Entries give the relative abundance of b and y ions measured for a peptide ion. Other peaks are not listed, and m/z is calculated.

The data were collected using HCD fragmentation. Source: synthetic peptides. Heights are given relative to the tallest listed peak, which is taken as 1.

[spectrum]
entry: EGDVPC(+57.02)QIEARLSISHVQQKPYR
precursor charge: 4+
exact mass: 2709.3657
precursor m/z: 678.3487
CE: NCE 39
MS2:
1) m_z:175.119 abundance:0.83 ion:y1
2) m_z:187.071 abundance:0.13 ion:b2
3) m_z:302.098 abundance:0.63 ion:b3
4) m_z:401.167 abundance:0.06 ion:b4
5) m_z:435.235 abundance:0.60 ion:y3
6) m_z:528.291 abundance:0.21 ion:y8²⁺
7) m_z:563.330 abundance:0.29 ion:y4
8) m_z:571.807 abundance:0.15 ion:y9²⁺
9) m_z:628.349 abundance:0.16 ion:y10²⁺
10) m_z:691.389 abundance:0.44 ion:y5
11) m_z:738.392 abundance:0.23 ion:y18³⁺
12) m_z:770.743 abundance:0.24 ion:y19³⁺
13) m_z:819.447 abundance:1.00 ion:y6
14) m_z:841.976 abundance:0.27 ion:y14²⁺
15) m_z:906.497 abundance:0.25 ion:y15²⁺
16) m_z:918.516 abundance:0.36 ion:y7
17) m_z:963.039 abundance:0.32 ion:y16²⁺
18) m_z:1027.069 abundance:0.42 ion:y17²⁺
19) m_z:1055.574 abundance:0.21 ion:y8
20) m_z:1107.084 abundance:0.48 ion:y18²⁺
21) m_z:1142.607 abundance:0.26 ion:y9
22) m_z:1155.610 abundance:0.11 ion:y19²⁺
23) m_z:1455.807 abundance:0.08 ion:y12

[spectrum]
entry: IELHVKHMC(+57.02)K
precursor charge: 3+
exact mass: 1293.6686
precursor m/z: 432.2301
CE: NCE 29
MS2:
1) m_z:147.113 abundance:0.16 ion:y1
2) m_z:243.134 abundance:0.29 ion:b2
3) m_z:288.125 abundance:0.07 ion:y4²⁺
4) m_z:307.143 abundance:0.26 ion:y2
5) m_z:401.707 abundance:0.06 ion:y6²⁺
6) m_z:438.184 abundance:0.18 ion:y3
7) m_z:470.236 abundance:0.80 ion:y7²⁺
8) m_z:526.778 abundance:0.89 ion:y8²⁺
9) m_z:575.243 abundance:0.31 ion:y4
10) m_z:591.300 abundance:1.00 ion:y9²⁺
11) m_z:703.338 abundance:0.31 ion:y5
12) m_z:802.406 abundance:0.35 ion:y6
13) m_z:939.465 abundance:0.06 ion:y7

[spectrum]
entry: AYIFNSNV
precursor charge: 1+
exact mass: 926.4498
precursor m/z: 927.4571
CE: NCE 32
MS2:
1) m_z:232.129 abundance:0.16 ion:y2
2) m_z:235.108 abundance:1.00 ion:b2
3) m_z:319.161 abundance:0.11 ion:y3
4) m_z:348.192 abundance:0.65 ion:b3
5) m_z:433.204 abundance:0.06 ion:y4
6) m_z:495.260 abundance:0.05 ion:b4
7) m_z:580.273 abundance:0.05 ion:y5

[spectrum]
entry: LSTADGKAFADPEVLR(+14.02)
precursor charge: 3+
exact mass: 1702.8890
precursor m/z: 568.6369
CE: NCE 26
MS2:
1) m_z:189.135 abundance:0.03 ion:y1
2) m_z:201.123 abundance:0.24 ion:b2
3) m_z:302.219 abundance:0.06 ion:y2
4) m_z:314.195 abundance:0.58 ion:y5²⁺
5) m_z:371.708 abundance:0.08 ion:y6²⁺
6) m_z:373.208 abundance:0.02 ion:b4
7) m_z:401.287 abundance:0.09 ion:y3
8) m_z:530.330 abundance:0.08 ion:y4
9) m_z:539.264 abundance:0.05 ion:b11²⁺
10) m_z:580.327 abundance:0.03 ion:y10²⁺
11) m_z:608.838 abundance:0.17 ion:y11²⁺
12) m_z:627.382 abundance:0.65 ion:y5
13) m_z:666.351 abundance:0.43 ion:y12²⁺
14) m_z:673.352 abundance:0.04 ion:b7
15) m_z:701.870 abundance:0.42 ion:y13²⁺
16) m_z:742.409 abundance:0.15 ion:y6
17) m_z:744.389 abundance:0.05 ion:b8
18) m_z:752.394 abundance:1.00 ion:y14²⁺
19) m_z:795.910 abundance:0.72 ion:y15²⁺
20) m_z:813.446 abundance:0.12 ion:y7
21) m_z:891.457 abundance:0.02 ion:b9
22) m_z:960.515 abundance:0.11 ion:y8
23) m_z:962.494 abundance:0.03 ion:b10
24) m_z:1031.552 abundance:0.15 ion:y9
25) m_z:1077.521 abundance:0.09 ion:b11

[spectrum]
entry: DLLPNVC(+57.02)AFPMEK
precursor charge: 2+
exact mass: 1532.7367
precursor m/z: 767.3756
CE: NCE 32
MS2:
1) m_z:147.113 abundance:0.12 ion:y1
2) m_z:229.118 abundance:0.98 ion:b2
3) m_z:276.155 abundance:0.15 ion:y2
4) m_z:342.202 abundance:0.09 ion:b3
5) m_z:407.196 abundance:0.07 ion:y3
6) m_z:441.696 abundance:0.02 ion:y7²⁺
7) m_z:504.249 abundance:1.00 ion:y4
8) m_z:548.252 abundance:0.01 ion:y9²⁺
9) m_z:596.778 abundance:0.90 ion:y10²⁺
10) m_z:651.317 abundance:0.28 ion:y5
11) m_z:653.320 abundance:0.08 ion:y11²⁺
12) m_z:722.354 abundance:0.26 ion:y6
13) m_z:882.385 abundance:0.57 ion:y7
14) m_z:981.453 abundance:0.35 ion:y8
15) m_z:1095.496 abundance:0.24 ion:y9
16) m_z:1192.549 abundance:0.96 ion:y10
17) m_z:1305.633 abundance:0.03 ion:y11

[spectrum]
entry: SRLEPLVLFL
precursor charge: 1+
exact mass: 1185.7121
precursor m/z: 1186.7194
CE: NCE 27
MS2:
1) m_z:244.140 abundance:0.04 ion:b2
2) m_z:357.224 abundance:0.06 ion:b3
3) m_z:486.267 abundance:1.00 ion:b4
4) m_z:701.460 abundance:0.17 ion:y6
5) m_z:795.472 abundance:0.13 ion:b7
6) m_z:908.556 abundance:0.15 ion:b8
7) m_z:1055.625 abundance:0.27 ion:b9

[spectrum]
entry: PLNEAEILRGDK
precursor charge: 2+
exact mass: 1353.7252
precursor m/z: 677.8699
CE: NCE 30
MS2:
1) m_z:147.113 abundance:0.10 ion:y1
2) m_z:211.144 abundance:0.41 ion:b2
3) m_z:319.161 abundance:0.06 ion:y3
4) m_z:325.187 abundance:0.27 ion:b3
5) m_z:451.259 abundance:0.02 ion:y8²⁺
6) m_z:454.230 abundance:0.24 ion:b4
7) m_z:475.262 abundance:0.09 ion:y4
8) m_z:518.793 abundance:0.02 ion:b9²⁺
9) m_z:525.267 abundance:0.11 ion:b5
10) m_z:572.801 abundance:0.49 ion:y10²⁺
11) m_z:588.346 abundance:0.17 ion:y5
12) m_z:604.817 abundance:0.17 ion:b11²⁺
13) m_z:629.344 abundance:0.33 ion:y11²⁺
14) m_z:654.309 abundance:0.11 ion:b6
15) m_z:701.430 abundance:0.24 ion:y6
16) m_z:767.393 abundance:0.04 ion:b7
17) m_z:830.473 abundance:0.36 ion:y7
18) m_z:880.477 abundance:0.01 ion:b8
19) m_z:901.510 abundance:0.55 ion:y8
20) m_z:1030.553 abundance:0.33 ion:y9
21) m_z:1036.579 abundance:0.04 ion:b9
22) m_z:1144.596 abundance:1.00 ion:y10
23) m_z:1208.627 abundance:0.09 ion:b11
24) m_z:1257.680 abundance:0.19 ion:y11

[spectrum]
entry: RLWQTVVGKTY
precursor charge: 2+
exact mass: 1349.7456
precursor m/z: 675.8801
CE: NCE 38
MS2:
1) m_z:182.081 abundance:0.36 ion:y1
2) m_z:270.192 abundance:0.07 ion:b2
3) m_z:283.129 abundance:0.42 ion:y2
4) m_z:343.193 abundance:0.11 ion:b5²⁺
5) m_z:411.224 abundance:0.09 ion:y3
6) m_z:456.272 abundance:0.12 ion:b3
7) m_z:468.245 abundance:0.09 ion:y4
8) m_z:534.819 abundance:0.02 ion:b9²⁺
9) m_z:567.314 abundance:0.11 ion:y5
10) m_z:584.330 abundance:0.26 ion:b4
11) m_z:585.343 abundance:0.51 ion:b10²⁺
12) m_z:685.378 abundance:0.60 ion:b5
13) m_z:767.430 abundance:0.15 ion:y7
14) m_z:784.446 abundance:1.00 ion:b6
15) m_z:883.515 abundance:0.91 ion:b7
16) m_z:940.536 abundance:0.85 ion:b8
17) m_z:1068.631 abundance:0.67 ion:b9

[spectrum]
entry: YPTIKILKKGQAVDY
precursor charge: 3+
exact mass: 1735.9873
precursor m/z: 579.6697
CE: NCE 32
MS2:
1) m_z:182.081 abundance:1.00 ion:y1
2) m_z:261.123 abundance:0.20 ion:b2
3) m_z:297.108 abundance:0.87 ion:y2
4) m_z:362.171 abundance:0.13 ion:b3
5) m_z:396.177 abundance:0.02 ion:y3
6) m_z:475.255 abundance:0.05 ion:b4
7) m_z:543.358 abundance:0.02 ion:b9²⁺
8) m_z:603.350 abundance:0.07 ion:b5
9) m_z:631.877 abundance:0.09 ion:y11²⁺
10) m_z:635.898 abundance:0.05 ion:b11²⁺
11) m_z:671.416 abundance:0.14 ion:b12²⁺
12) m_z:688.419 abundance:0.11 ion:y12²⁺
13) m_z:716.434 abundance:0.07 ion:b6
14) m_z:720.951 abundance:0.28 ion:b13²⁺
15) m_z:738.943 abundance:0.27 ion:y13²⁺
16) m_z:778.464 abundance:0.36 ion:b14²⁺
17) m_z:780.389 abundance:0.07 ion:y7
18) m_z:787.469 abundance:0.51 ion:y14²⁺
19) m_z:829.518 abundance:0.04 ion:b7
20) m_z:908.484 abundance:0.06 ion:y8
21) m_z:957.613 abundance:0.01 ion:b8
22) m_z:1021.568 abundance:0.07 ion:y9
23) m_z:1134.652 abundance:0.05 ion:y10
24) m_z:1262.747 abundance:0.03 ion:y11

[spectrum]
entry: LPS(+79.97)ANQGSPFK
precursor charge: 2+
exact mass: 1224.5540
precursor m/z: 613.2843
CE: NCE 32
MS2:
1) m_z:147.113 abundance:0.48 ion:y1
2) m_z:211.144 abundance:0.17 ion:b2
3) m_z:294.181 abundance:0.08 ion:y2
4) m_z:378.142 abundance:0.06 ion:b3
5) m_z:391.234 abundance:0.42 ion:y3
6) m_z:449.180 abundance:0.01 ion:b4
7) m_z:478.266 abundance:0.08 ion:y4
8) m_z:535.287 abundance:0.25 ion:y5
9) m_z:556.742 abundance:1.00 ion:y10²⁺
10) m_z:563.223 abundance:0.03 ion:b5
11) m_z:663.346 abundance:0.16 ion:y6
12) m_z:691.281 abundance:0.03 ion:b6
13) m_z:777.389 abundance:0.16 ion:y7
14) m_z:835.335 abundance:0.02 ion:b8
15) m_z:848.426 abundance:0.15 ion:y8
16) m_z:1015.424 abundance:0.19 ion:y9

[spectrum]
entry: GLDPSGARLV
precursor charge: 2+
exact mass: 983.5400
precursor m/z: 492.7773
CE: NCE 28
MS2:
1) m_z:118.086 abundance:0.01 ion:y1
2) m_z:171.113 abundance:0.25 ion:b2
3) m_z:231.170 abundance:0.01 ion:y2
4) m_z:286.140 abundance:0.21 ion:b3
5) m_z:301.685 abundance:0.02 ion:y6²⁺
6) m_z:350.211 abundance:1.00 ion:y7²⁺
7) m_z:387.271 abundance:0.02 ion:y3
8) m_z:407.725 abundance:0.18 ion:y8²⁺
9) m_z:458.309 abundance:0.03 ion:y4
10) m_z:515.330 abundance:0.18 ion:y5
11) m_z:602.362 abundance:0.31 ion:y6
12) m_z:699.415 abundance:0.83 ion:y7
13) m_z:814.442 abundance:0.22 ion:y8

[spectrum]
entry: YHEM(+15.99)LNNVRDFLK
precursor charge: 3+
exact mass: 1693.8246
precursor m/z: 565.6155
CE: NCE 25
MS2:
1) m_z:147.113 abundance:0.18 ion:y1
2) m_z:301.130 abundance:0.56 ion:b2
3) m_z:407.265 abundance:0.10 ion:y3
4) m_z:430.172 abundance:0.08 ion:b3
5) m_z:559.819 abundance:0.05 ion:y9²⁺
6) m_z:633.337 abundance:0.13 ion:y10²⁺
7) m_z:644.791 abundance:0.21 ion:b10²⁺
8) m_z:697.858 abundance:1.00 ion:y11²⁺
9) m_z:718.325 abundance:0.23 ion:b11²⁺
10) m_z:766.388 abundance:0.10 ion:y12²⁺
11) m_z:774.867 abundance:0.28 ion:b12²⁺

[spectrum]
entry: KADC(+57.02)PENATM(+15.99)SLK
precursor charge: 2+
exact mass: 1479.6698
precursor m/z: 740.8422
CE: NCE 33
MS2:
1) m_z:147.113 abundance:0.56 ion:y1
2) m_z:200.139 abundance:0.24 ion:b2
3) m_z:260.197 abundance:0.24 ion:y2
4) m_z:315.166 abundance:0.62 ion:b3
5) m_z:347.229 abundance:0.38 ion:y3
6) m_z:408.171 abundance:0.02 ion:b7²⁺
7) m_z:443.690 abundance:0.04 ion:b8²⁺
8) m_z:475.197 abundance:0.47 ion:b4
9) m_z:503.747 abundance:0.13 ion:y9²⁺
10) m_z:567.731 abundance:0.04 ion:b10²⁺
11) m_z:583.763 abundance:0.11 ion:y10²⁺
12) m_z:595.312 abundance:0.20 ion:y5
13) m_z:611.247 abundance:0.07 ion:b11²⁺
14) m_z:666.349 abundance:0.13 ion:y6
15) m_z:701.292 abundance:0.13 ion:b6
16) m_z:780.392 abundance:0.20 ion:y7
17) m_z:815.335 abundance:0.11 ion:b7
18) m_z:886.372 abundance:0.27 ion:b8
19) m_z:909.435 abundance:0.07 ion:y8
20) m_z:987.420 abundance:0.20 ion:b9
21) m_z:1006.487 abundance:1.00 ion:y9
22) m_z:1134.455 abundance:0.07 ion:b10
23) m_z:1166.518 abundance:0.31 ion:y10
24) m_z:1221.487 abundance:0.16 ion:b11
25) m_z:1281.545 abundance:0.31 ion:y11
26) m_z:1334.572 abundance:0.11 ion:b12
27) m_z:1352.582 abundance:0.29 ion:y12